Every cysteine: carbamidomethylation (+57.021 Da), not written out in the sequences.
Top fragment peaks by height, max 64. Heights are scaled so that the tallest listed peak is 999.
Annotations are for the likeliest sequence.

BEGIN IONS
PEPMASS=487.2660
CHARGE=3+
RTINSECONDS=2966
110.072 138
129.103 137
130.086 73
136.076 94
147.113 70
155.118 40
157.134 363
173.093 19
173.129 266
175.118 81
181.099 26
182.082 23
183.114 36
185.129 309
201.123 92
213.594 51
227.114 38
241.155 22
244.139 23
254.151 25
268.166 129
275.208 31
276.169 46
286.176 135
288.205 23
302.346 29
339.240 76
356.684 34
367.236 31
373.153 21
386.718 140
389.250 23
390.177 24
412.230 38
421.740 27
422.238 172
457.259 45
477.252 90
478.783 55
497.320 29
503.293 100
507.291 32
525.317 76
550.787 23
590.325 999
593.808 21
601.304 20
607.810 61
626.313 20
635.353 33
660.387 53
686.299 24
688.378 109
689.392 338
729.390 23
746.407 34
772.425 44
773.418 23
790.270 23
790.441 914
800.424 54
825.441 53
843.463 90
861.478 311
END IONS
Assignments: 147.113 is y1 +K; 507.291 is y4 +FNV; 254.151 is y4²⁺; 635.353 is y5 +Q; 244.139 is b2 +SR; 412.230 is b4 +PA; 525.317 is b5 +I; 688.378 is b6 +Y; 825.441 is b7 +H; 477.252 is b8²⁺ +Q; 550.787 is b9²⁺ +F; 607.810 is b10²⁺ +N; 129.103 is y1-H2O; 130.086 is y1-NH3; 227.114 is b2-NH3; 497.320 is a5; 660.387 is a6; 110.072 is Imm-H; 136.076 is Imm-Y
Potential peptides:
- SRPAIYHQFNVK | 99%
Modified residues: none; Formula: C67H102N20O17; Calculated monoisotopic mass: 1458.7732 Da; Explained intensity: 18%; From protein: Large ribosomal subunit protein bL31m (MRPL36, P36531); Position in protein: 37-48; Species: Saccharomyces cerevisiae; Observed mass: 1458.776 Da

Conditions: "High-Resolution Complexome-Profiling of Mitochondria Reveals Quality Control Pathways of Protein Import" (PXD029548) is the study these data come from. The sample was sourced from Saccharomyces cerevisiae. The sample: material: isolated mitochondria; extract: digitonin-solubilised protein complexes, blue native gel slice; fraction: gel slice 113. Digestion protease: trypsin. The instrument in this experiment was Orbitrap Exploris 480.